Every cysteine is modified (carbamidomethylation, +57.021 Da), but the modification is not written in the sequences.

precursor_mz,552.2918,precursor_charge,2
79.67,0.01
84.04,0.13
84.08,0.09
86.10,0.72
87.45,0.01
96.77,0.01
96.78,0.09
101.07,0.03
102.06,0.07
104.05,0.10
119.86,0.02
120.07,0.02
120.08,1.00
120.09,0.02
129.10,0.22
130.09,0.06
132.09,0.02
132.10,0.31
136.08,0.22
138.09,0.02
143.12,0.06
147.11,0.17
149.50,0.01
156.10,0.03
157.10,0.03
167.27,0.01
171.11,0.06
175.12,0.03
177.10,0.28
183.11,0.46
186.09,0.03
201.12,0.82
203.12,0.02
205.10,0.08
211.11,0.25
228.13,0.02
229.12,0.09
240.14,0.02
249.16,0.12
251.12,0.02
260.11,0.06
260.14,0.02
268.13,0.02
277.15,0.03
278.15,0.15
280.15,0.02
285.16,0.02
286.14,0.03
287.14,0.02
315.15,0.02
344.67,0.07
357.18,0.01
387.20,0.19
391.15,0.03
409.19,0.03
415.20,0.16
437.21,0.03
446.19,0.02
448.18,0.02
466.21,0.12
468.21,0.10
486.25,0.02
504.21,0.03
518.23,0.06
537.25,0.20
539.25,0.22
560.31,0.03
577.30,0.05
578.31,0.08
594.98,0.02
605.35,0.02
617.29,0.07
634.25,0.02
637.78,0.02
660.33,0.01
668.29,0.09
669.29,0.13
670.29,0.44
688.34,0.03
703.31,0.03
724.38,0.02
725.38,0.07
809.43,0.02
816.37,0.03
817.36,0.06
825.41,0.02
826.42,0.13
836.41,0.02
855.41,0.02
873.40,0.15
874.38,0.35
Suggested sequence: VADAM[+15.9949]LAQGVI [near certain]
Chemical formula: C47H82N12O16S; Monoisotopic mass: 1102.5692 Da; Intensity explained: 17%; Cleavages seen: 7 of 10; Taxon: Escherichia coli; Measured neutral mass: 1102.569 Da; Order taken from the database: V1-A2, Q8-V10
Peak labels: y1 132.10, b2 171.11, b3 286.14, b4 357.18, b5 504.21, b6 617.29, b7 688.34, b3-H2O 268.13, b9-H2O 855.41, a2 143.12, Imm-Q-NH3 84.04, Imm-L/I 86.10, Imm-Q 101.07, Imm-M 104.05
Further peaks fit a co-eluting peptide: EVGFMAGMMK, 2+, precursor 550.75. Ions: y1 147.11, b2 229.12, y2 278.15, y3 409.19, y4 466.21, y5 537.25, y6 668.29

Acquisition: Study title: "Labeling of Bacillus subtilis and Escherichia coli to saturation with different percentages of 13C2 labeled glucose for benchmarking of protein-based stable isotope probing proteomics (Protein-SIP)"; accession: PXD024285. Species listed for the study: Escherichia coli and Bacillus subtilis subsp. subtilis 6051-HGW. Sample details: strain: K12; material: cells; medium: M9 minimal medium with glucose; treatment: glucose-2-13C labeling; dose: 0% 13C2 glucose (natural abundance). Protein digestion was performed with trypsin. MS2 spectra: HCD, acquired on Q Exactive Plus.